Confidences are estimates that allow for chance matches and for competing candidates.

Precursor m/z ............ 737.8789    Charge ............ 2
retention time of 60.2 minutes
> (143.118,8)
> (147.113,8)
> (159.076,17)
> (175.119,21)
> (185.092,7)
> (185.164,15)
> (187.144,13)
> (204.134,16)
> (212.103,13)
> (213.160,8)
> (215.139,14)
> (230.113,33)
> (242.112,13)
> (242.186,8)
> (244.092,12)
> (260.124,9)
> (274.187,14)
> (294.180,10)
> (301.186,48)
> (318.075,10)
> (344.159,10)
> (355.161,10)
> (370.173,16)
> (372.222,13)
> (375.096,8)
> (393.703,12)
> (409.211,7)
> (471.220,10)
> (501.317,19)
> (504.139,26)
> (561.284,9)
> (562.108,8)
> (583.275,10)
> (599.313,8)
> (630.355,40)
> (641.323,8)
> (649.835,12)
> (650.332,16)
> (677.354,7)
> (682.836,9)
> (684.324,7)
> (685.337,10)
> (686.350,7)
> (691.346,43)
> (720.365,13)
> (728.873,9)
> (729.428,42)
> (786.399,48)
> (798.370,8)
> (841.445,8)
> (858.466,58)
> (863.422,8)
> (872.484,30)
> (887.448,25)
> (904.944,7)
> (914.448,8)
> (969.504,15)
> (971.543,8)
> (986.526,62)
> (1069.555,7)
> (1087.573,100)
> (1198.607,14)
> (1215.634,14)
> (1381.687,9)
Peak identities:
ion	m/z
y1	175.119
y2	274.187
y4	501.317
y5	630.355
y6	729.428
y7	858.466
y8	986.526
y9	1087.573
y10	1215.634
b2	159.076
b3	260.124
y7-NH3	841.445
y8-NH3	969.504
y9-H2O	1069.555
y10-NH3	1198.607
y10-H2O^2+	599.313
y11-H2O^2+	649.835
y11-NH3^2+	650.332
b3-H2O	242.112
b4-H2O	370.173
b5-H2O	471.220
precursor-H2O^2+	728.873
internal LV-CO	185.164
internal TQ-H2O	212.103
internal LV	213.160
internal TQ	230.113
internal EN	244.092
First choice: SATQTQEVENLVR (prob. 99%)
Modifications: none
Calculated monoisotopic mass: 1473.7423 Da
Precursor neutral mass: 1473.743 Da

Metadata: The specimen is from Homo sapiens. MS2 fragmentation method: HCD.